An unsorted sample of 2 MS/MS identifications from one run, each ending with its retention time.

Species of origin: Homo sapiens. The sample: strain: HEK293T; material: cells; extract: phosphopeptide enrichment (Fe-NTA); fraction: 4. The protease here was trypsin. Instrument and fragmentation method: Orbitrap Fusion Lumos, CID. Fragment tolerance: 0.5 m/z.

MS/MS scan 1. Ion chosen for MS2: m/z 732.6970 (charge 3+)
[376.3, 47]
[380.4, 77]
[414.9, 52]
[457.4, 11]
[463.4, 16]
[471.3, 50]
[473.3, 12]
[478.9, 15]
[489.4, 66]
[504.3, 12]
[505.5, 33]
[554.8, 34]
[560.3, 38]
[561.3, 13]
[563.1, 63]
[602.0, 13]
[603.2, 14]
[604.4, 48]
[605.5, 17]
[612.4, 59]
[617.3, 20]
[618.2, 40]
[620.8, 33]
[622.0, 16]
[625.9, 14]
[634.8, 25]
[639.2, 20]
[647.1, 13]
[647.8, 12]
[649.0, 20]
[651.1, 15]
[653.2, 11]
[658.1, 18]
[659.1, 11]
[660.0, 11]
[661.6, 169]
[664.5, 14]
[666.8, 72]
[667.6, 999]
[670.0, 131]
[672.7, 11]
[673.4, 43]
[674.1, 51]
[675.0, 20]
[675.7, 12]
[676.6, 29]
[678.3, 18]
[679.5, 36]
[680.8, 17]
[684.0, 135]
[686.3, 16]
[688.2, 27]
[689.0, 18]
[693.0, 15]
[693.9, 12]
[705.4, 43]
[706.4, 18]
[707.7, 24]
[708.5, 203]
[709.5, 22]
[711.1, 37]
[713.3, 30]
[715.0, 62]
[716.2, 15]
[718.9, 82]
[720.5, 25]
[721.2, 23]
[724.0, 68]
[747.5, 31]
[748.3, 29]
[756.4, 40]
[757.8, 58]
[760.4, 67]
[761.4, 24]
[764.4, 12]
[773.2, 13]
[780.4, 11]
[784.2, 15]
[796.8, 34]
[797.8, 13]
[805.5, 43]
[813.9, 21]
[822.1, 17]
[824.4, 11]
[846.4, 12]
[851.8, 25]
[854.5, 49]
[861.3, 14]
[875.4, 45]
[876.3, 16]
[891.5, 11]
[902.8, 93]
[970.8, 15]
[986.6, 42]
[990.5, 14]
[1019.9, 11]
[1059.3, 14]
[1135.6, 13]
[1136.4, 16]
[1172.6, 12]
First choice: (+229.16)-GK(+229.16)DS(+79.97)LS(+79.97)DDGVDLK(+229.16) (very strong, 98%)
Identified fragments: 376.3 [y1+] | 414.9 [b4-H3PO4++] | 489.4 [y2+] | 554.8 [b6-H3PO4++] | 604.4 [y3+] | 605.5 [y3+ isotope] | 612.4 [b7-H3PO4++] | 661.6 [b7++] | 670.0 [b8-H3PO4++] | 718.9 [b8++] | 760.4 [y5+] | 761.4 [y5+ isotope] | 796.8 [b10++] | 805.5 [b11-H3PO4++] | 854.5 [b11++] | 875.4 [y6+] | 876.3 [y6+ isotope]
RT (min): 62.3

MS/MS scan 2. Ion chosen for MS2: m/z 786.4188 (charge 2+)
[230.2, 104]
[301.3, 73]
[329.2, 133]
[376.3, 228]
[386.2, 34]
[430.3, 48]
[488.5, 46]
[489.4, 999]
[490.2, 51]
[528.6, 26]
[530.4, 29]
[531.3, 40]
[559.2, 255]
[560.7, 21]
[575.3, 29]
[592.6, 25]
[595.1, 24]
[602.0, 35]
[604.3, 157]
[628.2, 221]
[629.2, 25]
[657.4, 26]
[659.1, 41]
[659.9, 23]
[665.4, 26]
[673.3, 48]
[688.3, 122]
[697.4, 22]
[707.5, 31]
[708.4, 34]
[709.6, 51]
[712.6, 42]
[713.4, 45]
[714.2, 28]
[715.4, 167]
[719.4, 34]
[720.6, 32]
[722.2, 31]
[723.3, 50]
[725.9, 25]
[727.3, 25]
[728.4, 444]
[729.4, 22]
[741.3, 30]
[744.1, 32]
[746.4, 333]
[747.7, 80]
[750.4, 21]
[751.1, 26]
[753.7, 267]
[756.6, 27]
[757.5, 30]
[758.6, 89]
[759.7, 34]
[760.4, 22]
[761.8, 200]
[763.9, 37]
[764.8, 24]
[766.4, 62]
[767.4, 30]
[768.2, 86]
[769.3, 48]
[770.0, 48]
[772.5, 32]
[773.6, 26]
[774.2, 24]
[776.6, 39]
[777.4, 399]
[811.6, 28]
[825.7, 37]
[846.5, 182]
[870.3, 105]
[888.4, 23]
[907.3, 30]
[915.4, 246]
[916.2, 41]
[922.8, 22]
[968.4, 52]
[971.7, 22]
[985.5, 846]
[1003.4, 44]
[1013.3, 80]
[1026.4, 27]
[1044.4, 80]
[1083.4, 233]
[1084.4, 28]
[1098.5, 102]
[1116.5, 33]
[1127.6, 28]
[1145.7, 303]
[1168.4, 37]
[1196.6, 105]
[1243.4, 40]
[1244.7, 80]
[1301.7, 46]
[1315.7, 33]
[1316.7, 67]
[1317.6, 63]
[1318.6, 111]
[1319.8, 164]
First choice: (+229.16)-VTES(+79.97)IEDIK(+229.16) (very strong, 99%)
Identified fragments: 301.3 [a1+] | 329.2 [b1+] | 376.3 [y1+] | 430.3 [b2+] | 489.4 [y2+] | 490.2 [y2+ isotope] | 531.3 [a3+] | 559.2 [b3+] | 604.3 [y3+] | 628.2 [b4-H3PO4+] | 629.2 [b4-H3PO4+ isotope] | 708.4 [b4-H2O+] | 715.4 [y4-H2O+] | 777.4 [p-H2O++] | 846.5 [y5+] | 870.3 [b6-H3PO4+] | 915.4 [y6-H3PO4+] | 916.2 [y6-H3PO4+ isotope] | 968.4 [b6+] | 985.5 [b7-H3PO4+] | 1044.4 [y7-H3PO4+] | 1083.4 [b7+] | 1084.4 [b7+ isotope] | 1098.5 [b8-H3PO4+] | 1145.7 [y8-H3PO4+] | 1196.6 [b8+]
RT (min): 65.1